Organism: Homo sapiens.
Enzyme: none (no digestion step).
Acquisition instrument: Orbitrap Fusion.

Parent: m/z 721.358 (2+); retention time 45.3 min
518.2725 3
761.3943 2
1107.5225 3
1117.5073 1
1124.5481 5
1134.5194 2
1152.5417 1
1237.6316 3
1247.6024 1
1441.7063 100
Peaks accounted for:
- 518.27: b4
- 761.39: b6 +KD
- 1152.54: b10
- 1134.52: b10-H2O
- 1247.60: b11-H2O
- 1124.55: a10
- 1441.71: precursor
Possible identities: {"RVFDKDGNGYISA": 0.90}
Formula: C63H96N18O21
Monoisotopic mass: 1440.6997 Da
Taxon: Homo sapiens
Measured neutral mass: 1440.701 Da
Order not fixed by the main ion series: R1-D4, K5-D6, G7-Y10, I11-A13